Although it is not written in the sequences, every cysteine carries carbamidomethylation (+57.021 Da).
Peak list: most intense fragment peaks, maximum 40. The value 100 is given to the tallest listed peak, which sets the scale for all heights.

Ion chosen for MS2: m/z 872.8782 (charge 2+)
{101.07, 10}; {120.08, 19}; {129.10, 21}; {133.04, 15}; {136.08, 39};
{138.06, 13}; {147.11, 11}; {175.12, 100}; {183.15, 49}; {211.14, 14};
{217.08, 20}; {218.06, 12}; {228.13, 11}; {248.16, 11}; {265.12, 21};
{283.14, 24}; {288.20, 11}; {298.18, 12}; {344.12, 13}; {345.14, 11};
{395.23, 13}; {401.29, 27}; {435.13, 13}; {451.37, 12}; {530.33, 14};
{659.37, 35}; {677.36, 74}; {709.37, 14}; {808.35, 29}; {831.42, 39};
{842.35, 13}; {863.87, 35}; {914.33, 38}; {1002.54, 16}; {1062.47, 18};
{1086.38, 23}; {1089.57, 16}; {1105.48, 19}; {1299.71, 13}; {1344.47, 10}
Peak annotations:
133.04 → imm(C(cam))
136.08 → imm(Y)
175.12 → y1
183.15 → internal IP-28
211.14 → internal IP
218.06 → internal CG
288.20 → y2
401.29 → y3
530.33 → y4
659.37 → y5
831.42 → y7
863.87 → precursor-18^2
914.33 → b8
1086.38 → b10
1344.47 → b12
Peptide matches: {"EYCGIPGDGDEELLR with a sodium ion in place of a proton (+21.982 Da) (unlocalised)": "40%"}
Observed mass: 1743.742 Da

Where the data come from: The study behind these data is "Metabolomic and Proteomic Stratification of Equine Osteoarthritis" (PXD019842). Organism(s): Equus caballus. Sample details: material: synovial fluid; extract: ProteoMiner depleted. The digest was prepared with trypsin. Data acquired on Q Exactive.